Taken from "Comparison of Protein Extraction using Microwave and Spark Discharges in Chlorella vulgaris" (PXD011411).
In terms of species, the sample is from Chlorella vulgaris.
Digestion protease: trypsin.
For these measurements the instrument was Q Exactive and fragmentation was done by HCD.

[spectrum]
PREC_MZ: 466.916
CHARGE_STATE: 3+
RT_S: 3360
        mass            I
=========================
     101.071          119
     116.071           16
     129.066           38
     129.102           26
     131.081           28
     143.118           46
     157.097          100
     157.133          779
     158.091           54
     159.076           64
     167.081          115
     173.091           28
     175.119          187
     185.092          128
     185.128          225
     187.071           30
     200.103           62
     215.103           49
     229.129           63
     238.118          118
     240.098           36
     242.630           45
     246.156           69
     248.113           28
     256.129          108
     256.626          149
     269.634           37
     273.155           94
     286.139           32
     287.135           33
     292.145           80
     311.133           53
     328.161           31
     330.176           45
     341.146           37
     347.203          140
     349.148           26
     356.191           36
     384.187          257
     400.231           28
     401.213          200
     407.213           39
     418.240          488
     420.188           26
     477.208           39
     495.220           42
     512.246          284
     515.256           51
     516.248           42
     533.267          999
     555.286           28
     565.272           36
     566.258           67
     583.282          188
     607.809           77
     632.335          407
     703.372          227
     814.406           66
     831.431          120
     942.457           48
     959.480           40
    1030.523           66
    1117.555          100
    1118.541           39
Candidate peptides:
#1 ALPSAQQAVDATAR | near certain
PTMs: none; Molecular formula: C58H99N19O21; Calculated mass: 1397.7263 Da; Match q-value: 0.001; Species: Chlorella vulgaris; Order not shown by the fragments: A1-L2
Explained peaks: 101.071 = imm(Q); 131.081 = int. SA-CO; 157.097 = int. PS-CO; 157.133 = a_2; 158.091 = y_1-NH3; 159.076 = int. SA; 167.081 = int. PS-H2O; 173.091 = int. AT; 175.119 = y_1; 185.092 = int. PS; 185.128 = b_2; 187.071 = int. DA; 200.103 = int. AQ; 215.103 = int. VD; 229.129 = y_2-NH3; 238.118 = int. PSA-H2O; 246.156 = y_2; 256.129 = int. PSA; 286.139 = int. AVD; 287.135 = int. SAQ; 328.161 = int. AQQ; 330.176 = y_3-NH3; 347.203 = y_3; 384.187 = int. PSAQ; 400.231 = y_4-H2O; 401.213 = y_4-NH3; 407.213 = y_8-H2O++; 418.240 = y_4; 512.246 = int. PSAQQ; 515.256 = y_5-H2O; 533.267 = y_5; 583.282 = int. PSAQQA; 607.809 = y_12++; 632.335 = y_6; 703.372 = y_7; 814.406 = y_8-NH3; 831.431 = y_8; 942.457 = y_9-NH3; 959.480 = y_9; 1030.523 = y_10; 1117.555 = y_11